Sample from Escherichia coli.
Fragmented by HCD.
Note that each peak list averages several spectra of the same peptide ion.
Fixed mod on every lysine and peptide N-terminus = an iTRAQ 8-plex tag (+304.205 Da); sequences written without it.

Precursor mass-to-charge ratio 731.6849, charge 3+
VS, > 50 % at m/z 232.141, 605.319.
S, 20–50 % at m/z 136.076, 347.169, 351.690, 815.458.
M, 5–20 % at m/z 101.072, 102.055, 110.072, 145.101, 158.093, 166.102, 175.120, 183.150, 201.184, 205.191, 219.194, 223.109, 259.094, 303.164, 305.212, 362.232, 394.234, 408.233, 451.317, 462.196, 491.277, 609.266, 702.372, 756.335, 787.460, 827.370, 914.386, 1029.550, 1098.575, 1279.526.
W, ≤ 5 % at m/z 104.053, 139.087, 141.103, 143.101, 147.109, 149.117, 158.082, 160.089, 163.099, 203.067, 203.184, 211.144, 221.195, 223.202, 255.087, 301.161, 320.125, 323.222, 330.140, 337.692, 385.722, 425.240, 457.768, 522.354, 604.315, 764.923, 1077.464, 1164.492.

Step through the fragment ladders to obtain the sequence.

Precursor (3+) at m/z 731.6849: neutral mass 2192.033 Da.

y ions read from the C-terminal end; the starting point is water plus a proton (19.018):
y1 175.120: +156.102 = R
y2 232.141: +57.021 = G
y3 347.169: +115.028 = maybe D
y4 462.196: +115.027 = D
y5 609.266: +147.070 = F
y6 756.335: +147.069 = F
y7 827.370: +71.035 = A
y8 914.386: +87.016 = S
y9 1077.464: +163.078 = Y
y10 1164.492: +87.028 = S
y11 1279.526: +115.034 = D
What remains between the final y ion and the whole peptide (MH+)? 913.51 = a gap, left open

b fragments, read from the N-terminus, starting with one proton (1.007):
b1 362.232: +361.225 = G with the terminal +304.21
b2 491.277: +129.045 = E
b3 605.319: +114.042 = N
b4 702.372: +97.053 = P
b5 815.458: +113.086 = L/I
b7 1029.550: +214.092 = a gap that could be D + V

Given the precursor mass, the b ion at 815.458 and the y ion at 1279.526 break bonds that are 99.06 apart: V

Sequence with mass gaps: GENPLVDSYSAFFD[115.028 Da]GR. I and L are not distinguished.

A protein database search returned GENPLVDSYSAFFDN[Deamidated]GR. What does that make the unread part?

Gap 115.028 -> N[Deamidated] (115.027)
The whole peptide comes to 2192.033 Da, against 2192.033 measured.

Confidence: high
Fragment ions: immonium E 102.055, immonium Y 136.076, y1-NH3 158.093, y1 175.120, PL-CO internal 183.150, DS internal 203.067, PL internal 211.144, y2 232.141, intact tag 305.212, y3-NH3 330.140, y3 347.169, b1 362.232, PLVD internal 425.240, y4 462.196, b2 491.277, b3 605.319, y5 609.266, b4 702.372, y6 756.335, a5 787.460, b5 815.458, y7 827.370, y8 914.386, b7 1029.550, y9 1077.464, b8-H2O 1098.575, y10 1164.492, y11 1279.526